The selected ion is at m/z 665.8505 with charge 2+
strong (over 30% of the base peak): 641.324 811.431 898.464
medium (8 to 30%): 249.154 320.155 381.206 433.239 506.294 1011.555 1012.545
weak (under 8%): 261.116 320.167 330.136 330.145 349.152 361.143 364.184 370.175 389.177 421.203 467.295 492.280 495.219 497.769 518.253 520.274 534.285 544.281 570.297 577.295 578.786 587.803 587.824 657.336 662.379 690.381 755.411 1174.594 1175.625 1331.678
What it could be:
1. GVYISGLPYSFK	high, 99%
Modified residues: none; Monoisotopic mass: 1329.6969 Da; Mass error: -7.8 ppm; Intensity explained: 78%; Cleavages seen: 8 of 11; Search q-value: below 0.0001; Measured neutral mass: 1329.686 Da; Order not shown by the fragments: G1-V2, S10-K12
Interpreted peaks: 320.16 = b3+; 364.18 = y3-NH3+; 381.21 = y3+; 421.20 = int(YISG); 433.24 = b4+; 492.28 = a5+; 495.22 = int(PYSF); 497.77 = y9-NH3++; 520.27 = b5+; 544.28 = y4+; 577.30 = b6+; 587.80 = y10++; 641.32 = y5+; 657.34 = precursor-NH3++; 662.38 = a7+; 690.38 = b7+; 811.43 = y7+; 898.46 = y8+; 1011.56 = y9+; 1174.59 = y10+

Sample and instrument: The proteins had been digested by trypsin.